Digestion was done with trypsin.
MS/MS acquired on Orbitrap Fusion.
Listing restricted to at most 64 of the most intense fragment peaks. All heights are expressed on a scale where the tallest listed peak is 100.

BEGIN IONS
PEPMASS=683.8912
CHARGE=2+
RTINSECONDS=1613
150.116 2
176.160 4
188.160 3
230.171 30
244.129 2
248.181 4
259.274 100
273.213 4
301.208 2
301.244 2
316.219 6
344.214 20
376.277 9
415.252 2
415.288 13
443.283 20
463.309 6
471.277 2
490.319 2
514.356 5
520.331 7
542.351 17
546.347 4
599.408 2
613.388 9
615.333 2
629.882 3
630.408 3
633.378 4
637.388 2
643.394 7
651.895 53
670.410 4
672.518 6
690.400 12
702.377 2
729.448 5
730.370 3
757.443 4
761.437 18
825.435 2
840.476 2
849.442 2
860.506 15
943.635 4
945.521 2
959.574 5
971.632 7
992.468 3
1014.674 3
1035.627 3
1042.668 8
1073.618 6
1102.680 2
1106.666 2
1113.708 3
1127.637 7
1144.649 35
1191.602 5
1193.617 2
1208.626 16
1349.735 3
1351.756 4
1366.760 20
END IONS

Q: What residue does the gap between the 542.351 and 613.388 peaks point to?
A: Subtraction gives 71.037, which matches the residue mass of alanine (A) (71.037).

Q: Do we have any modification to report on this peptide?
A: Yes, the peptide bears a TMT 6/10/11-plex tag on the N-terminus, oxidation on M7 and a TMT 6/10/11-plex tag on K9.

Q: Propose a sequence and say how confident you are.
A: [TMT6plex]-NVVAGSM[Oxidation]SK[TMT6plex]
Assignment confidence: 0.99

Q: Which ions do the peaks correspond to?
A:
230.171 → intact tag
316.219 → a1
344.214 → b1
376.277 → y1
415.288 → a2
443.283 → b2
463.309 → y2
514.356 → a3
542.351 → b3
546.347 → y3-CH4SO
613.388 → b4
633.378 → y4-CH4SO
651.895 → precursor-CH4SO(2+)
670.410 → b5
690.400 → y5-CH4SO
729.448 → a6
757.443 → b6
761.437 → y6-CH4SO
825.435 → y6
840.476 → b7-CH4SO
860.506 → y7-CH4SO
959.574 → y8-CH4SO

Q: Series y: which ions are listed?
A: y1, y2 and y6.

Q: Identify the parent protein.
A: Phosphoribosylaminoimidazole-succinocarboxamide synthase (purC, P12046), residues 97 to 105.

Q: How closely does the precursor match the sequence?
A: Referenced to the computed m/z of 683.8919, the error is -1.0 ppm.

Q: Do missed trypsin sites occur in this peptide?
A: Count: 0.